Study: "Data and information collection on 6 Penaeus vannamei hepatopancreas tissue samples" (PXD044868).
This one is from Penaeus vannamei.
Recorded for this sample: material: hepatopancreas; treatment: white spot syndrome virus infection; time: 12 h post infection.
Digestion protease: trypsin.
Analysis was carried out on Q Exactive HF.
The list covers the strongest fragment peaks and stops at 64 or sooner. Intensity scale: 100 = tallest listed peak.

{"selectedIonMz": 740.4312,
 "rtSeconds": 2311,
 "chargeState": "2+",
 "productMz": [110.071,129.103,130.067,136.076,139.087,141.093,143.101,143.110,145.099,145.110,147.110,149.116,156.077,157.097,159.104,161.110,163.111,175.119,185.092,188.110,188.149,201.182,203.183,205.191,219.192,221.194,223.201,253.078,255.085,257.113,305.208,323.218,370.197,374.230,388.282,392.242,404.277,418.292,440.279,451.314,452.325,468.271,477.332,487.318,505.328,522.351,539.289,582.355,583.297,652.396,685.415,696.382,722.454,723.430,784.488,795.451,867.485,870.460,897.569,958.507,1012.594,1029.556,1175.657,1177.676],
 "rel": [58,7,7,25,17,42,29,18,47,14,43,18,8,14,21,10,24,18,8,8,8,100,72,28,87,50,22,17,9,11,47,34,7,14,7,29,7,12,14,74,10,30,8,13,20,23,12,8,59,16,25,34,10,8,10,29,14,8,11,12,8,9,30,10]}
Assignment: [iTRAQ8plex]-YDLVYAK[iTRAQ8plex]
Estimated confidence: 99%
Calculated mass: 1478.8594 Da
Share of listed intensity explained: 29%
Bonds covered: 6 of 6
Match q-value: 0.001
Neutral mass: 1478.848 Da
Peak annotations: y1 = 451.314 | y2 = 522.351 | y3 = 685.415 | y4 = 784.488 | y5 = 897.569 | y6 = 1012.594 | b1 = 468.271 | b2 = 583.297 | b3 = 696.382 | b4 = 795.451 | b5 = 958.507 | b6 = 1029.556 | y2-NH3 = 505.328 | a1 = 440.279 | immonium Y = 136.076 | cleaved tag = 305.208